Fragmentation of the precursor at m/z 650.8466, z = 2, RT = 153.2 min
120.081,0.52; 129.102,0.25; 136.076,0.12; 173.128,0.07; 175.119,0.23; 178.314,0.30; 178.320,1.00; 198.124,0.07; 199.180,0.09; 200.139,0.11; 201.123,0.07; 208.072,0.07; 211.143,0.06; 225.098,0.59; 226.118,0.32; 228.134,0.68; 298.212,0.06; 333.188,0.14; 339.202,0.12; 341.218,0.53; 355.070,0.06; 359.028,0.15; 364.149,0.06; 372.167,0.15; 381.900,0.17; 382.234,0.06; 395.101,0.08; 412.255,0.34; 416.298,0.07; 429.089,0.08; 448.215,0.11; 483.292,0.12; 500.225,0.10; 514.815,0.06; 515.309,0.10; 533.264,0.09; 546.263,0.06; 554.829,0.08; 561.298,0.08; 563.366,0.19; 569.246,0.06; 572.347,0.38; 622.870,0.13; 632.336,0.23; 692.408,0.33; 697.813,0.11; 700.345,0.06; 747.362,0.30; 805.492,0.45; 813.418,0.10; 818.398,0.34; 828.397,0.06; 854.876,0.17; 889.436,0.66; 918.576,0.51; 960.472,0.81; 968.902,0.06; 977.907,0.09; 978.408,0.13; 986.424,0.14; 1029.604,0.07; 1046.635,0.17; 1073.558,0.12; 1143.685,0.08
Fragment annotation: 175.119 = y1 +R; 333.188 = y3 +AS; 448.215 = y4 +D; 561.298 = y5 +L; 632.336 = y6 +A; 747.362 = y7 +D; 818.398 = y8 +A; 889.436 = y9 +A; 960.472 = y10 +A; 1073.558 = y11 +L; 228.134 = b2 +[Carbamyl]-AL; 341.218 = b3 +L; 412.255 = b4 +A; 483.292 = b5 +A; 200.139 = a2; 298.212 = int. LLA
Likeliest peptide: [Carbamyl]-ALLAAADALDASR
Match probability: 85%
Chemical formula: C54H93N17O20; Explained intensity: 37%; Cleavages seen: 10 of 12; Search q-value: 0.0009; Order taken from the database: A1-L2, A11-S12

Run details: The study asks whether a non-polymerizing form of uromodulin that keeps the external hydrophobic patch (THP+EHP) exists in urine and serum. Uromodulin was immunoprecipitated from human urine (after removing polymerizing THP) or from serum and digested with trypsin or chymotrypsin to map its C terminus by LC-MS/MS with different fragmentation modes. The sample: organism: Homo sapiens; method: Orbitrap Fusion Lumos, trypsin digest, EThcD. The digest was prepared with trypsin. Which fragmentation method? HCD.